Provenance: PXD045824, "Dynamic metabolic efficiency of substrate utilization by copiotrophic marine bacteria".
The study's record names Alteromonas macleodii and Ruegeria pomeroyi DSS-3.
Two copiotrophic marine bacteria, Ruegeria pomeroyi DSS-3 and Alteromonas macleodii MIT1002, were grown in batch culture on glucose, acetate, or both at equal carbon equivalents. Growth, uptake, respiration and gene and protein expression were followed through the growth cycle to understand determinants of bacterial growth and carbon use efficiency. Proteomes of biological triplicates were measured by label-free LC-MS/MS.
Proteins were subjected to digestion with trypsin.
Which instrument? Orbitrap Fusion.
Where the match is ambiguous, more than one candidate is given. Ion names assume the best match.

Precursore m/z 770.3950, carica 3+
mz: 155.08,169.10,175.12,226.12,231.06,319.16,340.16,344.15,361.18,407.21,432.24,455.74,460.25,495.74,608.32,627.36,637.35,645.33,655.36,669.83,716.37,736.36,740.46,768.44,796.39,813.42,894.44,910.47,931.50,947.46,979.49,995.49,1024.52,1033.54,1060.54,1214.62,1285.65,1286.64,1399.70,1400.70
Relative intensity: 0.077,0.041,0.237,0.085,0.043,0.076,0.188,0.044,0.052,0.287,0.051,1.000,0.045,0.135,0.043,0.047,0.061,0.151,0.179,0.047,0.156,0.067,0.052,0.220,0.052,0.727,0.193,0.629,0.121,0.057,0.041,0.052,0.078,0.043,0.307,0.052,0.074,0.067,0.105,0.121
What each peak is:
175.12  y1
361.18  y3
460.25  y4
645.33  y6
716.37  y7
813.42  y8
407.21  y8(2+)
910.47  y9
455.74  y9(2+)
1024.52  y10
655.36  b6
768.44  b7
931.50  b8
1060.54  b9
1214.62  b11
1285.65  b12
1399.70  b13
796.39  y8-17
637.35  b6-18
627.36  a6
155.08  internal-PG
169.10  internal-PA
226.12  internal-PGA
340.16  internal-PGAN
1400.70  b13 isotope
Best candidate: LGFVTHIYEPGANPPAGQVADR, probability 99%
Formula: C104H157N29O31
Error: +1.4 ppm
Bond coverage: 13 of 21
From protein: N5-carboxyaminoimidazole ribonucleotide synthase (purK, Q5LV10)
Position in protein: 30-51
Protein's organism: Ruegeria pomeroyi
Observed mass: 2308.163 Da
Residues whose order the peaks leave open: L1-H6, P10-G11, G17-Q18, A20-D21